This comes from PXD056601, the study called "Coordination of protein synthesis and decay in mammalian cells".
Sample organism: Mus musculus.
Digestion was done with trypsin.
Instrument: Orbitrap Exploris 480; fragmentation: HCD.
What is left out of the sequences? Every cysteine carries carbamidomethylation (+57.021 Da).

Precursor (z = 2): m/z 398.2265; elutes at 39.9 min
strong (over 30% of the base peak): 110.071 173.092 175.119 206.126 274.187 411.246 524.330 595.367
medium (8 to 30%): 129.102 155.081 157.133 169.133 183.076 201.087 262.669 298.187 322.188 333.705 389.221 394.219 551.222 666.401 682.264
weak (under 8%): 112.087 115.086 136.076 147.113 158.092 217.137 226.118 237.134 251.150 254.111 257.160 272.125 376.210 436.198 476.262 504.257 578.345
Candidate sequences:
#1 EAALHVR, 99%
Explained intensity: 75%
Backbone bonds with an ion: 6 of 6
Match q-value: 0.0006
Neutral mass: 794.438 Da
Residues the ladder does not order: none
Explained peaks: 110.071 is immonium H | 112.087 is immonium R-NH3 | 158.092 is y1-NH3 | 173.092 is a2 | 175.119 is y1 | 183.076 is b2-H2O | 201.087 is b2 | 237.134 is int. HV | 251.150 is int. LH | 254.111 is b3-H2O | 257.160 is y2-NH3 | 262.669 is y4++ | 272.125 is b3 | 274.187 is y2 | 298.187 is y5++ | 322.188 is int. ALH | 333.705 is y6++ | 389.221 is precursor-H2O++ | 394.219 is y3-NH3 | 411.246 is y3 | 504.257 is b5-H2O | 524.330 is y4 | 578.345 is y5-NH3 | 595.367 is y5 | 666.401 is y6